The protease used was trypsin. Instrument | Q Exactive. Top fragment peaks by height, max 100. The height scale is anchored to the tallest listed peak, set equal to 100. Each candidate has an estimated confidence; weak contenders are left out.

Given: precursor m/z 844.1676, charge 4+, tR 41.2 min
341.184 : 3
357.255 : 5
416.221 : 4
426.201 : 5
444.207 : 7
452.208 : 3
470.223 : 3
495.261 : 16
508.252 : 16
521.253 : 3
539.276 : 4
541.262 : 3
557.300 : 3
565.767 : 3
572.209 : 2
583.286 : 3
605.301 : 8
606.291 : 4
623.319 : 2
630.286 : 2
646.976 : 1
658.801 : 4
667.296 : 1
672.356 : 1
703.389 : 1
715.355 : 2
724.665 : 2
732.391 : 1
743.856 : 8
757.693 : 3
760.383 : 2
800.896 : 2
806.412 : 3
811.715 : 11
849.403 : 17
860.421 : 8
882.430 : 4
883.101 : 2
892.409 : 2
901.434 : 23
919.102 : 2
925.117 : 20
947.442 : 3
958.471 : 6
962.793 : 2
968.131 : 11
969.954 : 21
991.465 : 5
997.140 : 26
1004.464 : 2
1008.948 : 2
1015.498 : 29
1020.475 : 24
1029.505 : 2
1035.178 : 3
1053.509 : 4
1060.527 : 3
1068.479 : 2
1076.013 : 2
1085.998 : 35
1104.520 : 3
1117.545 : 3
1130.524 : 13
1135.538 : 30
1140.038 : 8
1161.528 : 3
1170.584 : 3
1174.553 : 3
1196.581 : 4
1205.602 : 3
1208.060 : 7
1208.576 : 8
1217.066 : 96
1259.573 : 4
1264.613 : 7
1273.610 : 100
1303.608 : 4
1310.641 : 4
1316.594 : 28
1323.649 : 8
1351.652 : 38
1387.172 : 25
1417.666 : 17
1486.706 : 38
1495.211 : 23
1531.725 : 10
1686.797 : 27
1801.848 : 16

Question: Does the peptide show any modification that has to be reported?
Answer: None.

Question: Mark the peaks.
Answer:
y4: 495.261
y5: 623.319
y6: 760.383
y8: 958.471
y9: 1015.498
y9^2+: 508.252
y10: 1130.524
y10^2+: 565.767
y11: 1259.573
y11^2+: 630.286
y12: 1316.594
y12^2+: 658.801
y14: 1486.706
y14^2+: 743.856
y16: 1686.797
y17: 1801.848
y17^2+: 901.434
y18^2+: 969.954
y18^3+: 646.976
y19^2+: 1020.475
y20^2+: 1085.998
y21^2+: 1135.538
y22^2+: 1217.066
y22^3+: 811.715
y23^2+: 1273.610
y23^3+: 849.403
y24^3+: 882.430
y25^2+: 1351.652
y26^2+: 1387.172
y26^3+: 925.117
y27^3+: 968.131
y28^2+: 1495.211
y28^3+: 997.140
b7: 672.356
b24^2+: 1208.576
y5-H2O: 605.301
y5-NH3: 606.291
y17-H2O^2+: 892.409
y22-H2O^2+: 1208.060
y23-H2O^2+: 1264.613

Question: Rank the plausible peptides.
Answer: ISALSEAGVIYVMTHDSIGLGEDGPTHQPIEH - almost certain, 99%

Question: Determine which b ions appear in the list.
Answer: b7 and b24.